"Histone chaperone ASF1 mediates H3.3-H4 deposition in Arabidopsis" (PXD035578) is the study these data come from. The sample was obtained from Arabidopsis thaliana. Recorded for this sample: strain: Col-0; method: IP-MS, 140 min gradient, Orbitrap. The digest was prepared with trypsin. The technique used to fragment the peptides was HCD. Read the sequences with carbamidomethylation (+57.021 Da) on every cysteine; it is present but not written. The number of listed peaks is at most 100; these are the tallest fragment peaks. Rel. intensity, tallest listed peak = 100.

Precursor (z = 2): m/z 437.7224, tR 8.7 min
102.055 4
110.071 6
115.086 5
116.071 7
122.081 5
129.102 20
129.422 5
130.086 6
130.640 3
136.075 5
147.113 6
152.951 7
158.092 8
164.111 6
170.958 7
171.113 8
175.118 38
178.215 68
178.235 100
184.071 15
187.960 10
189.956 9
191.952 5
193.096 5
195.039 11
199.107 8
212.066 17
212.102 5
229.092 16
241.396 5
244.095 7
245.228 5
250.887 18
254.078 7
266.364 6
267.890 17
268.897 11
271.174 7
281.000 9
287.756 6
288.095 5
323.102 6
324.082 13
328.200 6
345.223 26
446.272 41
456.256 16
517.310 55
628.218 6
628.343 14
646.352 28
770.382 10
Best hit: NNEATGIR (confidence 99%)
Elemental formula: C34H59N13O14; Monoisotopic mass: 873.4304 Da; Explained intensity: 35%; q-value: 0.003; Measured neutral mass: 873.430 Da; Residues whose order the peaks leave open: G6-I7
Ions assigned: y5+ (517.310) | y4+ (446.272) | y1+ (175.118) | y6+ (646.352) | y3+ (345.223) | b2-NH3+ (212.066) | b2+ (229.092) | y6-H2O+ (628.343) | y1-NH3+ (158.092) | y2-NH3+ (271.174) | y3-NH3+ (328.200) | imm. E (102.055)